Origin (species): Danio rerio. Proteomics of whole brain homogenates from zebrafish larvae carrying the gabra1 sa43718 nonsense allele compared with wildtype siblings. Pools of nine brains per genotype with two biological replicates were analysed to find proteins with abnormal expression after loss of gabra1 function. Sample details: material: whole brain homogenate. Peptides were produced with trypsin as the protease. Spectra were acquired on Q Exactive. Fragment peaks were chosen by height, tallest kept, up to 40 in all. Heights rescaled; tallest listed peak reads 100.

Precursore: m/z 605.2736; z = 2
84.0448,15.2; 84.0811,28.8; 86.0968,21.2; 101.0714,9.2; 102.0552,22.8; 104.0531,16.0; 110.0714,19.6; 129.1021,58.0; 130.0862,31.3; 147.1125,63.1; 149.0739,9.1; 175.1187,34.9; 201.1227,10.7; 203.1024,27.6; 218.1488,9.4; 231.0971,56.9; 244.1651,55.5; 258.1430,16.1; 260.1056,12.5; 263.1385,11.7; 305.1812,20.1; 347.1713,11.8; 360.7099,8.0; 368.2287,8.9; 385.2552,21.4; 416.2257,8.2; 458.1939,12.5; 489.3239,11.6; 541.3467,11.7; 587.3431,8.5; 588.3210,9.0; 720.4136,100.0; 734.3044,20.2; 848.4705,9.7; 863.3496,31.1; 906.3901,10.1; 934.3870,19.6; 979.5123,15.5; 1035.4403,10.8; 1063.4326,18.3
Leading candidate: ARDDFEEAEK, near certain, 99%
Elemental formula: C50H76N14O21
Calculated monoisotopic mass: 1208.5309 Da
Backbone bonds with an ion: 5 of 9
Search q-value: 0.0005
Source protein: Glucosidase 2 subunit beta (prkcsh, A0A8M2BBI5)
Taxon: Danio rerio
Order not shown by the fragments: A1-D4, F5-E6
Labelled peaks: 84.0448 imm. E-H2O, 84.0811 imm. K-NH3, 102.0552 imm. E, 129.1021 y1-H2O, 130.0862 y1-NH3, 147.1125 y1, 258.1430 y2-H2O, 458.1939 b4, 734.3044 b6, 863.3496 b7, 906.3901 a8, 934.3870 b8, 1035.4403 a9, 1063.4326 b9